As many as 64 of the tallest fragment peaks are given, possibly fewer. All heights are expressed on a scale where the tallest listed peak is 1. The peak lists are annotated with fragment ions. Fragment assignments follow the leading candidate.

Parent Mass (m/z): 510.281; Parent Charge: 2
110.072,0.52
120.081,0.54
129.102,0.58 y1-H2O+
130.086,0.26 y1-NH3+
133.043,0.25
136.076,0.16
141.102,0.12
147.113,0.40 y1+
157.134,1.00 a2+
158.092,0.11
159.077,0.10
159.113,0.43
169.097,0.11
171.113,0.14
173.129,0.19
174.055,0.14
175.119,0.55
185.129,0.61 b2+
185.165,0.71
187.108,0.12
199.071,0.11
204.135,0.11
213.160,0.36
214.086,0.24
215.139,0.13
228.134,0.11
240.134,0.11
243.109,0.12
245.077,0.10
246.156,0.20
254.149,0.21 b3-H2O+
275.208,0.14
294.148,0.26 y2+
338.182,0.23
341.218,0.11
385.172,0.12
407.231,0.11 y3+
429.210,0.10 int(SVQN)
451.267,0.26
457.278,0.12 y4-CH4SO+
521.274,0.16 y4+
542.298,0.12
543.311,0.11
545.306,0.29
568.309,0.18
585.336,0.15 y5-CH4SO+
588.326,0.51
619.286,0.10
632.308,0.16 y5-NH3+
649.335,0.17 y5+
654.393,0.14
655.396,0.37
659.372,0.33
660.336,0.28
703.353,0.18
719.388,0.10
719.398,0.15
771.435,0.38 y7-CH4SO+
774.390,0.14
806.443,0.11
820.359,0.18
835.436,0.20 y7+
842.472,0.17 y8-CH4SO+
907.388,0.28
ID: LASVQNLM(ox)K (prob. 99%)
Modifications: oxidation on M8
Matched intensity: 33%
Bond coverage: 6 of 8
Peptide ends: one end was not made by the enzyme

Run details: The study covers Spodoptera frugiperda and Trichoplusia ni. Sample details: strain: Sf21; material: cells; extract: tryptic peptides, high pH reversed-phase prefractionated; method: MaxQuant Andromeda peak list, HCD FTMS. Protease for the digest: trypsin. The software merged each recognised isotope cluster into one peak at charge 1.